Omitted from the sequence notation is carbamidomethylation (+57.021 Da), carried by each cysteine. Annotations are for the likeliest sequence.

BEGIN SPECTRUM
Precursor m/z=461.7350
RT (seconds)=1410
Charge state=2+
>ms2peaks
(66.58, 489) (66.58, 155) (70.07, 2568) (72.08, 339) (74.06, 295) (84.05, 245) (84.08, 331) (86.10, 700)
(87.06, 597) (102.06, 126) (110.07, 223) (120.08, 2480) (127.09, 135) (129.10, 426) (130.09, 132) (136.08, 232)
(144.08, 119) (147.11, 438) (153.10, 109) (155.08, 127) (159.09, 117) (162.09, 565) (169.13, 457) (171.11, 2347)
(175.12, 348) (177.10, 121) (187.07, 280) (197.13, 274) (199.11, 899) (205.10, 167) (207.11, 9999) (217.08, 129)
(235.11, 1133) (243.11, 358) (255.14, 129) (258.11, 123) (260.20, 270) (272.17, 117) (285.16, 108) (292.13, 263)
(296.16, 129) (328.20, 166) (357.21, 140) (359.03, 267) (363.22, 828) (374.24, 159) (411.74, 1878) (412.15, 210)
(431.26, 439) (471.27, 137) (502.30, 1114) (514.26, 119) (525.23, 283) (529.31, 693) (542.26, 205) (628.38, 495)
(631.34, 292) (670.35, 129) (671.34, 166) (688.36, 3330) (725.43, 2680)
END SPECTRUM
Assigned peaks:
| m/z | ion |
|---|---|
| 147.11 | y1 |
| 260.20 | y2 |
| 374.24 | y3 |
| 431.26 | y4 |
| 502.30 | y5 |
| 631.34 | y6 |
| 688.36 | y7 |
| 235.11 | b2 |
| 292.13 | b3 |
| 129.10 | y1-H2O |
| 130.09 | y1-NH3 |
| 357.21 | y3-NH3 |
| 670.35 | y7-H2O |
| 671.34 | y7-NH3 |
| 207.11 | a2 |
| 177.10 | int(FG-CO) |
| 187.07 | int(GE) |
| 205.10 | int(FG) |
| 243.11 | int(AGN) |
| 258.11 | int(GEA) |
| 285.16 | int(GNL) |
| 84.05 | immonium E-H2O |
| 84.08 | immonium K-NH3 |
| 86.10 | immonium L/I |
| 87.06 | immonium N |
| 102.06 | immonium E |
| 120.08 | immonium F |
Matches:
1. SFGEAGNLK [confident]
Mods: none
Theoretical neutral mass: 921.4556 Da
Precursor mass error: -0.2 ppm
Backbone bonds with an ion: 7 of 8
Species: Myxococcus xanthus
Measured neutral mass: 921.455 Da
Residues the ladder does not order: S1-F2
Another precursor seems to contribute: TPPVGTVPR [z=2] - y1 175.12, b2 199.11, y2 272.17, b3 296.16, y5 529.31, y6 628.38, y7 725.43

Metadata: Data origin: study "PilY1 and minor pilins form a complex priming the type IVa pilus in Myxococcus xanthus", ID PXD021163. The biological material was derived from Myxococcus xanthus DK 1622. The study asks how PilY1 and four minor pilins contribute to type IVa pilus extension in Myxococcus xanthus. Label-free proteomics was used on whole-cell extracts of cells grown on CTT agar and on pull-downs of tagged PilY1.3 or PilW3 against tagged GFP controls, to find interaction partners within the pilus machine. Recorded for this sample: strain: DK1622 derivative. Protease used: trypsin. The experiment used Q Exactive as its mass spectrometer.